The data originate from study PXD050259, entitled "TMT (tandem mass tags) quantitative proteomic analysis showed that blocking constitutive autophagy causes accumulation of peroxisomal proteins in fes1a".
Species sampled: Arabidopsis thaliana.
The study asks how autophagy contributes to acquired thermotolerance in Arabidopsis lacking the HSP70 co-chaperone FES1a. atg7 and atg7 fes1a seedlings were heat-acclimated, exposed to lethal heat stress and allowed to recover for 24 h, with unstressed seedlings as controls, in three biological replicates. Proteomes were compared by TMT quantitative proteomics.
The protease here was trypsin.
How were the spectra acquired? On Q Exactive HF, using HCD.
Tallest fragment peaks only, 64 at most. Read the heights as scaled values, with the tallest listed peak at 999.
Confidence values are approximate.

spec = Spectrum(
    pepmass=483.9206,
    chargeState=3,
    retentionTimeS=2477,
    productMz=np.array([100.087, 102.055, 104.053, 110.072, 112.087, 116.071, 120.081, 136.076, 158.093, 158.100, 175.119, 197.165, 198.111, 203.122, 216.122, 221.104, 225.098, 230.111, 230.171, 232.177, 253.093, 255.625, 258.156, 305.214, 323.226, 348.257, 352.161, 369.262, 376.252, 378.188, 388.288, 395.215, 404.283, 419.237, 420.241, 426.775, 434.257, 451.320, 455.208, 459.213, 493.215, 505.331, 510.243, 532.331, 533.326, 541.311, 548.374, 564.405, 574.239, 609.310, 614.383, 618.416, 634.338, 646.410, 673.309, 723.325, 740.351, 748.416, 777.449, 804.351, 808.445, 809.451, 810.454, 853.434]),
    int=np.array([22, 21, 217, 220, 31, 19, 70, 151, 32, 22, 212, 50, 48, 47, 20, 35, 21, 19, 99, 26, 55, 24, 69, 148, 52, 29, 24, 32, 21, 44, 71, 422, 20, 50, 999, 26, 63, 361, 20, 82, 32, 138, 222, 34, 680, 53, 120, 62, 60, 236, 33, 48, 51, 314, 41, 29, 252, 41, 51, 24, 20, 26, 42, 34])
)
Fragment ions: y1 175.119, y3 459.213, y3²⁺ 230.111, y4 574.239, y5 673.309, y6 804.351, b1 420.241, b2 533.326, b3 646.410, b4 777.449, y1-NH3 158.093, y2-CH4SO 258.156, y3-CH4SO 395.215, y3-CH4SO²⁺ 198.111, y4-CH4SO 510.243, y5-CH4SO 609.310, y6-CH4SO 740.351, y7-CH4SO 853.434, a2 505.331, a3 618.416, DH-CO internal 225.098, DH internal 253.093, VDH internal 352.161, imm(M) 104.053, imm(H) 110.072, imm(R-NH3) 112.087, tag ion 305.214
Interpretation: (+304.21)-DIIMVDHM(+15.99)R
Probability correct: 0.99
Calculated mass: 1448.7440 Da
Backbone bonds with an ion: 7 of 8
Observed mass: 1448.740 Da